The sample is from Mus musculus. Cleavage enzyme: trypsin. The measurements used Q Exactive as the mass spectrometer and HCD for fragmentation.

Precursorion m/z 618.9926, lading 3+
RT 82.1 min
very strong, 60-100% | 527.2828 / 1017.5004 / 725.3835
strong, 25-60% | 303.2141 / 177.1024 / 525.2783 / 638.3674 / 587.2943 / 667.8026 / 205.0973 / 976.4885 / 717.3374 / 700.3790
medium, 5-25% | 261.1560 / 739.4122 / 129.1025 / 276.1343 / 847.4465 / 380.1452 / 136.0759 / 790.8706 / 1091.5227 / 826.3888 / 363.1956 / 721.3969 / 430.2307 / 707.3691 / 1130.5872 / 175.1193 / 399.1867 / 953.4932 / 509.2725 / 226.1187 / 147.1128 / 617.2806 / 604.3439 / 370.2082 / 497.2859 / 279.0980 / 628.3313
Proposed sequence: RDPGVITYDLPTPPGEK - 99%
Mods: none
Theoretical neutral mass: 1853.9523 Da
Precursor error: +2.0 ppm
Matched intensity: 58%
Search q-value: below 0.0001
Protein's organism: Mus musculus
Precursor neutral mass: 1853.956 Da
Residues the ladder does not order: R1-V5, P14-E16
Peaks accounted for: 147.1128 -> y1, 430.2307 -> y4, 527.2828 -> y5, 628.3313 -> y6, 725.3835 -> y7, 363.1956 -> y7++, 953.4932 -> y9, 525.2783 -> b5, 638.3674 -> b6, 739.4122 -> b7, 370.2082 -> b7++, 1017.5004 -> b9, 1130.5872 -> b10, 129.1025 -> y1-H2O, 509.2725 -> y5-H2O, 707.3691 -> y7-H2O, 205.0973 -> b4-NH3++, 721.3969 -> b7-H2O, 497.2859 -> a5, 279.0980 -> internal YD, 380.1452 -> internal TYD, 136.0759 -> immonium Y